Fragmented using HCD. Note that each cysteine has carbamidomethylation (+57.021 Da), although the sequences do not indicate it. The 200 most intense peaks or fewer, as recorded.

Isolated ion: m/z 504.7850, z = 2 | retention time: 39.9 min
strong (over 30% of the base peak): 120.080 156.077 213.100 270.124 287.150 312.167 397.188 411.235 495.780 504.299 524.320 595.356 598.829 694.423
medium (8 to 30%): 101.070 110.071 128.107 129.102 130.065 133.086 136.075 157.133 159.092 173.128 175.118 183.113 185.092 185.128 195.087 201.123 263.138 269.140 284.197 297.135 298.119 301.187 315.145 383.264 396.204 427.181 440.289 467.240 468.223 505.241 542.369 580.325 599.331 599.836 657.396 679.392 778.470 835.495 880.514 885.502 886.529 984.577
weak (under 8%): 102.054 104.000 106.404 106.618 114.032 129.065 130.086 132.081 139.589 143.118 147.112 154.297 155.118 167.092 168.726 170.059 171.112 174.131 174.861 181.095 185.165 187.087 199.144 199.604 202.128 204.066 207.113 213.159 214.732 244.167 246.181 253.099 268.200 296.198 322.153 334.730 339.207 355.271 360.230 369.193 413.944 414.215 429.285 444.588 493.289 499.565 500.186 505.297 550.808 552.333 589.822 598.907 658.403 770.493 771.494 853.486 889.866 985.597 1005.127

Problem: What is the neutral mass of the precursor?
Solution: A neutral mass of 1007.555 Da follows from (m/z − 1.00728) × 2.

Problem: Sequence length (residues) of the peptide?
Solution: A total of 9 residues.

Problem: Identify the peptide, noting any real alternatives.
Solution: QWVALVVGH (99%)

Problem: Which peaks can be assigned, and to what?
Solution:
156.077,y1
213.100,y2
312.167,y3
411.235,y4
524.320,y5
595.356,y6
694.423,y7
315.145,b2
414.215,b3
853.486,b8
195.087,y2-H2O
297.135,b2-H2O
298.119,b2-NH3
396.204,b3-H2O
397.188,b3-NH3
467.240,b4-H2O
468.223,b4-NH3
580.325,b5-H2O
679.392,b6-H2O
101.070,a1
287.150,a2
495.780,p-H2O 2+
143.118,int VA-CO
157.133,int AL-CO
171.112,int VA
185.128,int AL
185.165,int LV-CO
199.144,int VV
213.159,int LV
284.197,int VAL
383.264,int VALV
110.071,immonium H
159.092,immonium W

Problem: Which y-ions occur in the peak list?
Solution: y1, y2, y3, y4, y5, y6 and y7.